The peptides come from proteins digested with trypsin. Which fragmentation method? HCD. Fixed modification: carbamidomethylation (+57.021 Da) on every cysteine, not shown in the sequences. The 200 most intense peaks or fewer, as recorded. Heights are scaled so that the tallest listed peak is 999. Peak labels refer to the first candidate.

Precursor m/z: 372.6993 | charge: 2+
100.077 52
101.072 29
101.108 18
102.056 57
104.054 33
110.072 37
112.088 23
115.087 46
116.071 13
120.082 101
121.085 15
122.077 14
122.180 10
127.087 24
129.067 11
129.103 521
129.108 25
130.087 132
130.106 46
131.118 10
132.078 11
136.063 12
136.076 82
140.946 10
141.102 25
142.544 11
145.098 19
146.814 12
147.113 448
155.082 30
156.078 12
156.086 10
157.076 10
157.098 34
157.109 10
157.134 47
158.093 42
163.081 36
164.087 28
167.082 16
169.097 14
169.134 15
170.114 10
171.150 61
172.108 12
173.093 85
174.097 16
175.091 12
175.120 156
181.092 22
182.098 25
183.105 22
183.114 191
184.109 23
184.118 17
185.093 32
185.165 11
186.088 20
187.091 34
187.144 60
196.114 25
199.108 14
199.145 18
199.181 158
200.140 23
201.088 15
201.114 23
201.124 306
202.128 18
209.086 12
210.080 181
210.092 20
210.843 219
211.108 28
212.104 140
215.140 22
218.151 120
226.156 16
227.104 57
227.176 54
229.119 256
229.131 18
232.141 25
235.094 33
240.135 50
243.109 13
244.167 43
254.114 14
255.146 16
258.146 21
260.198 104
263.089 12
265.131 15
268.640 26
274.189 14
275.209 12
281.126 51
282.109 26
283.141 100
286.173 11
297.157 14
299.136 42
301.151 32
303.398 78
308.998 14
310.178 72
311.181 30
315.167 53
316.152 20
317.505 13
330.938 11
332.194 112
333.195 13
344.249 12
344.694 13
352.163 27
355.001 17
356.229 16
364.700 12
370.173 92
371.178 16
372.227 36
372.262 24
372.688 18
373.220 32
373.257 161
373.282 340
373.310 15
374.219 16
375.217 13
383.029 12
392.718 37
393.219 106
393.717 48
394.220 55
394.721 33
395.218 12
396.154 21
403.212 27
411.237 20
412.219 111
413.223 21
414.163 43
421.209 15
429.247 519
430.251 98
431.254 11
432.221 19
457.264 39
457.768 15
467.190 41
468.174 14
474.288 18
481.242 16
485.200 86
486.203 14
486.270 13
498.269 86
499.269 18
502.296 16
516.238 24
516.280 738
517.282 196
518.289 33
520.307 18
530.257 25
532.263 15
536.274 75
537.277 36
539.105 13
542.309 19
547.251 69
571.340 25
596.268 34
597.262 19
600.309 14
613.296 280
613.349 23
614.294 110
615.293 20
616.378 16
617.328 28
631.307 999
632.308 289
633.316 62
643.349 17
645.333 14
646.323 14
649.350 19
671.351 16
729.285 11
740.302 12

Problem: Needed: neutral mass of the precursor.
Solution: First m/z − 1.00728, then × 2: 743.384 Da.

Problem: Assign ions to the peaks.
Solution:
y1 +K 147.113
y2 +A 218.151
y3 +N 332.194
y4 +P 429.247
y5 +S 516.280
y6 +D 631.307
b2 +ID 229.119
b3 +S 316.152
y1-H2O 129.103
y1-NH3 130.087
y2-H2O 200.140
y3-NH3 315.167
y4-H2O 411.237
y4-NH3 412.219
y5-H2O 498.269
y6-H2O 613.296
b2-H2O 211.108
a2 201.124
internal-SP-CO 157.098
internal-NA-CO 158.093
internal-SP-H2O 167.082
internal-PN-CO 184.109
internal-SP 185.093
internal-NA 186.088
internal-PN 212.104
internal-SPN-H2O 281.126
internal-PNA 283.141
internal-SPN 299.136
internal-SPNA 370.173
internal-DSPN 414.163
Imm-K 101.108
y1-H2O+i 130.106
a2+i 202.128
y3+i 333.195
internal-SPNA+i 371.178
y4-NH3+i 413.223
y4+i 430.251
y4+2i 431.254
y5-H2O+i 499.269
y5+i 517.282
y5+2i 518.289
y6-H2O+i 614.294
y6-H2O+2i 615.293
y6+i 632.308
y6+2i 633.316

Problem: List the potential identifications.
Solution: IDSPNAK
Match probability: 0.99
Close rivals: none

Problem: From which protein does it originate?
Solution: Trifunctional enzyme subunit alpha, mitochondrial (Mtpalpha, Q9V397), residues 65 to 71.

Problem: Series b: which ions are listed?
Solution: b2 and b3.

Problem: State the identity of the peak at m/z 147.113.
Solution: The annotation at m/z 147.113 is y1, which stands for the last residue (K), charge 1+.